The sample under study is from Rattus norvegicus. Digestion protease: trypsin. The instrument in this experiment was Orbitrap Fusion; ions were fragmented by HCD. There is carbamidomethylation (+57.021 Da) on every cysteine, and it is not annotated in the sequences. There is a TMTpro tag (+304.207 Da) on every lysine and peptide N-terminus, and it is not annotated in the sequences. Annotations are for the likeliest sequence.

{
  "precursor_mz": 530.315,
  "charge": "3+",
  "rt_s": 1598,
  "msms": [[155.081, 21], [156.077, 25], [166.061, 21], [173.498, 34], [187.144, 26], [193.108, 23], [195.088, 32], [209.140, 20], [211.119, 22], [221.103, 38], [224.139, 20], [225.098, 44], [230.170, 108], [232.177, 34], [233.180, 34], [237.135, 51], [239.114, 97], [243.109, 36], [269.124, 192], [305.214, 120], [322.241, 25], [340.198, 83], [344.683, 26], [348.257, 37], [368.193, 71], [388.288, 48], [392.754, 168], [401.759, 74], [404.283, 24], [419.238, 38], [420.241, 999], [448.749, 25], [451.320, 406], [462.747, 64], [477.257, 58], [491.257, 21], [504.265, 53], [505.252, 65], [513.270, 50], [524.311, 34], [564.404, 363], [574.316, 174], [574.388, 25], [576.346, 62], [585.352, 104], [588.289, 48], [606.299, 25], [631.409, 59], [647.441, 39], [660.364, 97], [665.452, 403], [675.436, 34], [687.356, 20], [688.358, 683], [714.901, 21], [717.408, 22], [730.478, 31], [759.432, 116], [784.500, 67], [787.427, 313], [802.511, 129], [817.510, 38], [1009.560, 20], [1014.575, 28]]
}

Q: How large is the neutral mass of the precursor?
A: M = (m/z − 1.00728) × 3 = 1587.923 Da.

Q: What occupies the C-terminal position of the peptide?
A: The residue is lysine (K).

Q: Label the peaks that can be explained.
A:
  451.32 y1 +K
  564.40 y2 +L
  665.45 y3 +T
  802.51 y4 +H
  401.76 y4++
  585.35 y8++
  420.24 b1 +D
  574.32 b3 +PG
  688.36 b4 +N
  787.43 b5 +V
  462.75 b6++ +H
  513.27 b7++ +T
  647.44 y3-H2O
  784.50 y4-H2O
  392.75 y4-H2O++
  576.35 y8-H2O++
  504.27 b7-H2O++
  660.36 a4
  759.43 a5
  524.31 precursor-H2O+++
  155.08 int(PG)
  209.14 int(VH-CO)
  211.12 int(HT-CO)
  221.10 int(HT-H2O)
  237.14 int(VH)
  239.11 int(HT)
  269.12 int(PGN)
  368.19 int(PGNV)
  505.25 int(PGNVH)
  606.30 int(PGNVHT)
  305.21 whole tag

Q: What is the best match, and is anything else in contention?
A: DPGNVHTLK
Probability correct: 99%